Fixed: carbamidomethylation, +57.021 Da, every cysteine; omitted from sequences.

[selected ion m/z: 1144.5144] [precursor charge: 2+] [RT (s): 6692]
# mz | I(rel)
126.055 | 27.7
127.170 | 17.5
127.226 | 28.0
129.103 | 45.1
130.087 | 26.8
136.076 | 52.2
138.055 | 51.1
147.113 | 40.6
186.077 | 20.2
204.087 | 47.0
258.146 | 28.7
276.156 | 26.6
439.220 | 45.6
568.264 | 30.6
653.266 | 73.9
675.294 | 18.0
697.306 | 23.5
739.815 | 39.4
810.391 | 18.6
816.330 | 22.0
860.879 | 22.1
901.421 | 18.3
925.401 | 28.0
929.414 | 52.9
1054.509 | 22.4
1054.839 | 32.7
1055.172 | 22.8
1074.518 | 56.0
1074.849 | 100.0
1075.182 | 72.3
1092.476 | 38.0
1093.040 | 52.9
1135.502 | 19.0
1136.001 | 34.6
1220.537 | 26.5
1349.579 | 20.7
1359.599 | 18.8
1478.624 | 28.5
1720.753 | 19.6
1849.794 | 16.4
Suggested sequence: HRDEDYIYQEELEEYEK
Reliability: almost certain
Mods: none; Elemental formula: C100H142N24O38; Error: +9.9 ppm; Bonds covered: 12 of 16
Peak labels:
- y1-18, 129.103
- y1-17, 130.087
- imm. Y, 136.076
- y1, 147.113
- y2-18, 258.146
- y2, 276.156
- y3, 439.220
- y4, 568.264
- b5, 653.266
- b10^2+, 675.294
- y5, 697.306
- b11^2+, 739.815
- y6, 810.391
- b6, 816.330
- b13^2+, 860.879
- a7, 901.421
- b14^2+, 925.401
- b7, 929.414
- b8, 1092.476
- p-18^2+, 1135.502
- p-17^2+, 1136.001
- b9, 1220.537
- b10, 1349.579
- y10, 1359.599
- b11, 1478.624
- b13, 1720.753
- b14, 1849.794

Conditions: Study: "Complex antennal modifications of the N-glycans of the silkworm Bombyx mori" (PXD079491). The sample was taken from Bombyx mori. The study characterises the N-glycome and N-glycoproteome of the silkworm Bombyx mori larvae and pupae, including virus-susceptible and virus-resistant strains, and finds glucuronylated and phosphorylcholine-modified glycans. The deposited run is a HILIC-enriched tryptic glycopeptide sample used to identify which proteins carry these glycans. The digest was prepared with trypsin. Note that the data were acquired on Q Exactive HF with HCD fragmentation.